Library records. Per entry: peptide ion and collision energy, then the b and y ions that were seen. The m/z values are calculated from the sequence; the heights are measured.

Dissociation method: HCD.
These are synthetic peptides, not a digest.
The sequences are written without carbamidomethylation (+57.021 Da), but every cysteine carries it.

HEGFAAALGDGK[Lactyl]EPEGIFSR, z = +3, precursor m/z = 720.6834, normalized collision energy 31
- 175.119 | 829 "y1"
- 262.151 | 174 "y2"
- 267.109 | 147 "b2"
- 342.659 | 23 "b7^2+"
- 399.201 | 71 "b8^2+"
- 403.214 | 440 "y7^2+"
- 409.219 | 580 "y3"
- 467.735 | 66 "y8^2+"
- 471.199 | 322 "b4"
- 522.303 | 159 "y4"
- 542.236 | 45 "b5"
- 579.325 | 266 "y5"
- 613.273 | 289 "b6"
- 682.328 | 59 "y12^2+"
- 684.310 | 445 "b7"
- 708.367 | 437 "y6"
- 726.841 | 42 "b14^2+"
- 797.394 | 271 "b8"
- 805.420 | 1000 "y7"
- 854.416 | 88 "b9"
- 934.463 | 161 "y8"
- 969.442 | 124 "b10"
- 1026.464 | 226 "b11"
- 1134.579 | 36 "y9"
- 1226.580 | 78 "b12"
- 1363.649 | 33 "y12"

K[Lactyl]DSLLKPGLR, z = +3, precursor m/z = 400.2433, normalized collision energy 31
- 175.119 | 374 "y1"
- 221.642 | 270 "y4^2+"
- 285.690 | 61 "y5^2+"
- 288.203 | 40 "y2"
- 315.179 | 36 "b5^2+"
- 316.150 | 183 "b2"
- 342.232 | 54 "y6^2+"
- 345.224 | 176 "y3"
- 398.774 | 34 "y7^2+"
- 403.182 | 161 "b3"
- 442.277 | 1000 "y4"
- 499.803 | 131 "y9^2+"
- 516.266 | 75 "b4"
- 570.372 | 73 "y5"
- 629.350 | 17 "b5"
- 683.456 | 59 "y6"
- 796.540 | 2 "y7"

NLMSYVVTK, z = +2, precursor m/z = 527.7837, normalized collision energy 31
- 147.113 | 371 "y1"
- 228.134 | 735 "b2"
- 248.160 | 294 "y2"
- 347.229 | 189 "y3"
- 359.175 | 185 "b3"
- 446.297 | 118 "y4"
- 609.270 | 11 "b5"
- 609.361 | 90 "y5"
- 696.393 | 497 "y6"
- 807.407 | 58 "b7"
- 827.433 | 1000 "y7"

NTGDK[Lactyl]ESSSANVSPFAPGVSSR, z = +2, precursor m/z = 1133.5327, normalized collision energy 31
- 175.119 | 74 "y1"
- 216.098 | 45 "b2"
- 262.151 | 14 "y2"
- 349.183 | 174 "y3"
- 388.146 | 25 "b4"
- 505.273 | 59 "y5"
- 588.262 | 84 "b5"
- 602.326 | 1000 "y6"
- 673.363 | 152 "y7"
- 675.294 | 10 "b13^2+"
- 717.305 | 29 "b6"
- 804.337 | 55 "b7"
- 820.431 | 24 "y8"
- 917.484 | 834 "y9"
- 959.445 | 20 "b19^2+"
- 978.401 | 27 "b9"
- 1004.516 | 632 "y10"
- 1049.438 | 55 "b10"
- 1103.584 | 36 "y11"
- 1163.481 | 19 "b11"
- 1217.627 | 278 "y12"
- 1262.550 | 110 "b12"
- 1288.664 | 82 "y13"
- 1375.696 | 96 "y14"
- 1462.729 | 32 "y15"
- 1549.760 | 129 "y16"
- 1593.703 | 26 "b15"
- 1664.740 | 33 "b16"
- 1678.803 | 54 "y17"

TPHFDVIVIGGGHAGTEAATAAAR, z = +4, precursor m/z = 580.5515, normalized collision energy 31
- 175.119 | 791 "y1"
- 194.619 | 58 "y4^2+"
- 199.108 | 48 "b2"
- 242.121 | 6 "b4^2+"
- 245.143 | 223 "y5^2+"
- 246.156 | 158 "y2"
- 280.661 | 33 "y6^2+"
- 299.635 | 34 "b5^2+"
- 317.193 | 508 "y3"
- 336.167 | 172 "b3"
- 349.169 | 8 "b6^2+"
- 376.191 | 59 "y12^3+"
- 388.230 | 868 "y4"
- 395.199 | 9 "y13^3+"
- 405.711 | 191 "b7^2+"
- 414.206 | 53 "y14^3+"
- 431.225 | 15 "y9^2+"
- 444.235 | 119 "b13^3+"
- 483.235 | 151 "b4"
- 489.278 | 759 "y5"
- 511.787 | 38 "b9^2+"
- 560.315 | 306 "y6"
- 563.618 | 20 "b17^3+"
- 563.784 | 138 "y12^2+"
- 587.297 | 10 "b18^3+"
- 592.294 | 168 "y13^2+"
- 597.319 | 8 "b12^2+"
- 598.262 | 75 "b5"
- 620.805 | 208 "y14^2+"
- 631.352 | 386 "y7"
- 649.316 | 938 "y15^2+"
- 697.330 | 967 "b6"
- 701.367 | 24 "b14^2+"
- 705.858 | 666 "y16^2+"
- 755.392 | 303 "y17^2+"
- 760.395 | 246 "y8"
- 780.402 | 66 "b16^2+"
- 810.414 | 1000 "b7"
- 844.923 | 246 "b17^2+"
- 861.442 | 92 "y9"
- 880.442 | 202 "b18^2+"
- 909.483 | 647 "b8"
- 915.960 | 26 "b19^2+"
- 966.484 | 30 "b20^2+"
- 989.501 | 401 "y11"
- 992.516 | 36 "y21^2+"
- 1022.567 | 12 "b9"
- 1079.588 | 10 "b10"
- 1136.610 | 7 "b11"
- 1297.624 | 30 "y15"

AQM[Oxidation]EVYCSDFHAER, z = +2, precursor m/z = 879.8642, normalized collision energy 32
- 175.119 | 500 "y1"
- 200.103 | 1000 "b2"
- 304.162 | 276 "y2"
- 347.138 | 294 "b3"
- 375.199 | 483 "y3"
- 476.181 | 562 "b4"
- 512.258 | 257 "y4"
- 575.249 | 198 "b5"
- 659.326 | 417 "y5"
- 706.799 | 47 "y11^2+"
- 774.353 | 354 "y6"
- 861.385 | 473 "y7"

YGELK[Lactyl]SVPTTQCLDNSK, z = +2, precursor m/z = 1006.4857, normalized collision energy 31
- 147.113 | 219 "y1"
- 221.092 | 369 "b2"
- 234.145 | 134 "y2"
- 348.188 | 147 "y3"
- 350.135 | 1000 "b3"
- 463.215 | 729 "y4"
- 463.219 | 729 "b4"
- 533.745 | 52 "y9^2+"
- 576.299 | 167 "y5"
- 663.335 | 401 "b5"
- 750.367 | 255 "b6"
- 831.922 | 89 "y14^2+"
- 849.435 | 289 "b7"
- 889.917 | 61 "b15^2+"
- 924.954 | 35 "y16^2+"
- 1148.583 | 73 "b10"

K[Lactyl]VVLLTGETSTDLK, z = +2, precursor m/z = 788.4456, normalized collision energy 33
- 147.113 | 759 "y1"
- 260.197 | 446 "y2"
- 300.192 | 1000 "b2"
- 399.260 | 872 "b3"
- 476.271 | 104 "y4"
- 512.344 | 167 "b4"
- 563.304 | 132 "y5"
- 664.351 | 142 "y6"
- 850.415 | 169 "y8"
- 951.463 | 312 "y9"
- 1064.547 | 325 "y10"
- 1177.631 | 127 "y11"
- 1276.699 | 97 "y12"
- 1316.694 | 289 "b12"

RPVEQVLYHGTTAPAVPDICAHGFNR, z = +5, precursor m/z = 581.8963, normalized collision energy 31
- 175.119 | 121 "y1"
- 289.162 | 20 "y2"
- 315.659 | 26 "y5^2+"
- 353.230 | 10 "b3"
- 355.203 | 46 "b6^2+"
- 396.186 | 537 "y10^3+"
- 431.193 | 61 "y7^2+"
- 436.230 | 36 "y3"
- 461.246 | 174 "b12^3+"
- 482.272 | 11 "b4"
- 485.238 | 23 "y13^3+"
- 487.735 | 189 "y8^2+"
- 493.252 | 334 "y4"
- 517.276 | 33 "b14^3+"
- 540.955 | 18 "b15^3+"
- 545.248 | 127 "y9^2+"
- 561.806 | 26 "b9^2+"
- 590.317 | 37 "b10^2+"
- 593.775 | 1000 "y10^2+"
- 610.331 | 4 "b5"
- 630.311 | 148 "y5"
- 640.841 | 19 "b11^2+"
- 643.309 | 11 "y11^2+"
- 682.365 | 85 "b19^3+"
- 691.365 | 98 "b12^2+"
- 701.348 | 148 "y6"
- 726.883 | 347 "b13^2+"
- 775.410 | 68 "b14^2+"
- 810.928 | 409 "b15^2+"
- 813.396 | 76 "y15^2+"
- 822.483 | 40 "b7"
- 860.462 | 88 "b16^2+"
- 861.378 | 99 "y7"
- 966.502 | 6 "b18^2+"
- 974.463 | 10 "y8"
- 985.547 | 22 "b8"
- 1089.489 | 25 "y9"
- 1122.605 | 38 "b9"
- 1452.759 | 2 "b13"

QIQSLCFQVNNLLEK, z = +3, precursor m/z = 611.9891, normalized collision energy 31
- 147.113 | 699 "y1"
- 195.123 | 26 "y3^2+"
- 242.150 | 987 "b2"
- 276.155 | 778 "y2"
- 370.208 | 190 "b3"
- 389.239 | 276 "y3"
- 457.241 | 210 "b4"
- 479.272 | 81 "y8^2+"
- 552.806 | 109 "y9^2+"
- 616.366 | 231 "y5"
- 689.363 | 1000 "y11^2+"
- 730.355 | 421 "b6"
- 730.409 | 973 "y6"
- 829.478 | 874 "y7"
- 877.424 | 151 "b7"
- 957.536 | 387 "y8"
- 1104.605 | 457 "y9"

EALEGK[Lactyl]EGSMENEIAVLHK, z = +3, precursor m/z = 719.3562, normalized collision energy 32
- 147.113 | 472 "y1"
- 201.087 | 1000 "b2"
- 284.172 | 826 "y2"
- 314.171 | 331 "b3"
- 340.726 | 49 "y6^2+"
- 397.256 | 781 "y3"
- 405.248 | 8 "y7^2+"
- 462.269 | 81 "y8^2+"
- 487.227 | 92 "b9^2+"
- 496.324 | 298 "y4"
- 526.790 | 43 "y9^2+"
- 567.361 | 849 "y5"
- 592.311 | 108 "y10^2+"
- 664.337 | 176 "y12^2+"
- 680.445 | 265 "y6"
- 700.351 | 61 "b6"
- 728.859 | 323 "y13^2+"
- 738.812 | 64 "b13^2+"
- 809.488 | 173 "y7"
- 828.917 | 34 "y14^2+"
- 857.427 | 327 "y15^2+"
- 880.406 | 8 "b16^2+"
- 886.415 | 60 "b8"
- 921.949 | 48 "y16^2+"
- 923.531 | 425 "y8"
- 973.447 | 85 "b9"
- 978.491 | 59 "y17^2+"
- 1052.573 | 240 "y9"
- 1104.488 | 21 "b10"
- 1183.614 | 150 "y10"
- 1233.530 | 5 "b11"
- 1270.646 | 52 "y11"
- 1327.667 | 324 "y12"
- 1347.573 | 4 "b12"
- 1456.710 | 192 "y13"

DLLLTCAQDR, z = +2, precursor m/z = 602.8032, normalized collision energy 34
- 175.119 | 221 "y1"
- 229.118 | 733 "b2"
- 290.146 | 26 "y2"
- 342.202 | 300 "b3"
- 375.664 | 24 "y6^2+"
- 418.204 | 43 "y3"
- 432.206 | 10 "y7^2+"
- 455.286 | 17 "b4"
- 489.242 | 125 "y4"
- 649.272 | 297 "y5"
- 716.365 | 13 "b6"
- 750.320 | 1000 "y6"
- 863.404 | 712 "y7"
- 976.488 | 255 "y8"

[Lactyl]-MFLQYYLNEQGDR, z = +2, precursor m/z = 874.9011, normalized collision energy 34
- 175.119 | 236 "y1"
- 204.069 | 81 "b1"
- 290.146 | 21 "y2"
- 347.167 | 115 "y3"
- 351.137 | 1000 "b2"
- 464.221 | 386 "b3"
- 475.226 | 170 "y4"
- 592.280 | 66 "b4"
- 604.269 | 108 "y5"
- 718.311 | 324 "y6"
- 755.343 | 101 "b5"
- 831.396 | 351 "y7"
- 994.459 | 625 "y8"
- 1157.522 | 775 "y9"
- 1285.581 | 349 "y10"
- 1398.665 | 84 "y11"
- 1545.733 | 13 "y12"